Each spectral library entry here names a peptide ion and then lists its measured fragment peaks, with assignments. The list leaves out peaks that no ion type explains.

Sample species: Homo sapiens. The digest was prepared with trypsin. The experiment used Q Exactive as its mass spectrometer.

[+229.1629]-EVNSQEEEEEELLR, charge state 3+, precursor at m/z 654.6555
158.092	16 y1-17
175.119	100 y1
230.170	21 intact tag
231.097	16 EE-28 internal
241.081	65 EE-18 internal
259.092	42 EE internal
271.176	11 y2-17
288.202	18 y2
331.217	18 a1
359.212	71 b1
370.124	23 EEE-18 internal
388.134	15 EEE internal
401.286	23 y3
430.286	15 a2
458.280	76 b2
530.329	33 y4
544.329	11 a3
572.323	92 b3
641.349	15 b4-18
652.303	19 y10^2
787.411	19 b5
788.412	38 y6
917.455	32 y7
1046.496	25 y8
1175.542	20 y9
ID confidence: 99%

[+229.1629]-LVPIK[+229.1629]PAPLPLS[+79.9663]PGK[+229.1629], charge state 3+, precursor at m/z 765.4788
169.097	4 PA internal
183.149	8 PI-28 internal
211.143	6 PI internal
230.170	100 intact tag
300.188	5 y4-98^2
315.258	17 a1
343.253	47 b1
376.274	18 y1
414.326	9 a2
433.295	7 y2
442.321	35 b2
505.361	26 b5^2
530.348	35 y3
568.400	12 PIK[+229.1629] internal
589.406	21 b7^2
599.370	18 y4-98
652.458	5 b4
667.468	4 VPIK[+229.1629] internal
694.475	7 b9^2
694.976	7 b9^2 13C
712.453	5 y5-98
736.489	9 PIK[+229.1629]PA internal
809.505	26 y6-98
1009.714	5 b5
1019.640	7 y8-98
1187.730	5 y10-98
ID confidence: 99%

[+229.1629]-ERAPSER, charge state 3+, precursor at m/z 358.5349
112.087	30 imm(R-17)
158.092	35 y1-17
175.119	100 y1
230.170	98 intact tag
258.160	40 b2^2
331.218	17 a1
391.193	37 y3
488.245	50 y4
498.286	43 b2-17
559.284	18 y5
569.326	21 b3-17
ID confidence: 95%

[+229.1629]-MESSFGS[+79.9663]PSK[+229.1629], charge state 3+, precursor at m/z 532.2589
120.081	100 imm(F)
157.097	5 PS-28 internal
167.081	15 PS-18 internal
185.092	3 PS internal
230.170	59 intact tag
280.683	9 y3^2
315.194	8 y4-98^2
333.215	9 a1
343.705	17 y5-98^2
361.210	22 b1
376.275	39 y1
445.296	7 y2-18
462.257	11 a2
463.307	86 y2
490.252	39 b2
549.289	11 a3
559.273	16 b3-18
560.360	15 y3
577.284	41 b3
629.385	3 y4-98
636.321	34 a4
646.305	27 b4-18
664.316	53 b4
686.402	27 y5-98
783.390	17 a5
793.373	4 b5-18
811.382	9 b5
868.414	3 b6
937.426	4 b7-98
ID confidence: 99%

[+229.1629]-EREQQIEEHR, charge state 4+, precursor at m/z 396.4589
110.071	94 imm(H)
112.087	15 imm(R-17)
156.592	19 y2^2
157.108	8 y1-18
158.092	22 y1-17
175.119	100 y1
212.109	11 y3-18^2
230.170	11 intact tag
249.098	22 EH-18 internal
258.160	28 b2^2
267.108	13 EH internal
294.166	10 y2-18
295.151	14 y2-17
312.177	80 y2
313.676	5 b3-18^2
322.681	38 b3^2
331.217	6 a1
359.212	15 b1
378.197	10 b4-17^2
386.710	69 b4^2
423.209	18 y3-18
441.220	31 y3
450.739	89 b5^2
498.287	19 b2-17
507.282	5 b6^2
552.252	26 y4-18
570.262	28 y4
627.328	26 b3-17
644.354	13 b3
683.348	8 y5
755.388	9 b4-17
772.412	9 b4
872.478	6 a5
900.474	7 b5
ID confidence: 99%